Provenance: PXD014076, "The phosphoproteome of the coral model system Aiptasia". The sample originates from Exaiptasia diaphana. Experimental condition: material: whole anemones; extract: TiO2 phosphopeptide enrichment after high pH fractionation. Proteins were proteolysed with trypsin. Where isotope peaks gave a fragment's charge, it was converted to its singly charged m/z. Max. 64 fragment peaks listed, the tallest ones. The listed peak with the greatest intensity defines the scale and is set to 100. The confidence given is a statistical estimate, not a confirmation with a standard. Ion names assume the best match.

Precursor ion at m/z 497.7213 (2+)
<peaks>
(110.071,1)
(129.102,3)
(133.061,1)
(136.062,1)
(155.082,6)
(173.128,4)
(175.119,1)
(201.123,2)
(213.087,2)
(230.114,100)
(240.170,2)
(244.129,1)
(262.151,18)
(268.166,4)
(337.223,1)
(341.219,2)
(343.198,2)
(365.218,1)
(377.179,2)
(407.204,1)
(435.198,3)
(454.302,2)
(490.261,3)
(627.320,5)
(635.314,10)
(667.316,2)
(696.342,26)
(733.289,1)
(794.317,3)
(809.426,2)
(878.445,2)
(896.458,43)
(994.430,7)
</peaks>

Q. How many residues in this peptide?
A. It has 8 residues.

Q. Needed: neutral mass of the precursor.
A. Multiplying (m/z − 1.00728) by 2 gives a neutral mass of 993.428 Da.

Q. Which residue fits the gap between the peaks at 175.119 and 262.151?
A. The match is serine (S): gap 87.032, residue mass 87.032.

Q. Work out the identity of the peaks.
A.
y(1)	175.119
y(2)	262.151
y(3)	377.179
y(4)	490.261
y(5)	627.320
y(6)	794.317
b(2)	201.123
b(6)	733.289
y(6)-H3PO4	696.342
y(7)-H3PO4	809.426
b(4)-H3PO4	407.204
b(6)-H3PO4	635.314
a(2)	173.128
parent	994.430
immonium H	110.071

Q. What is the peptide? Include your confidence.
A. SLS(+79.97)HIDSR, probability 99%

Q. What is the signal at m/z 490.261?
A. The peak at m/z 490.261 is assigned to y(4), which represents the last 4 residues (IDSR), charge 1+.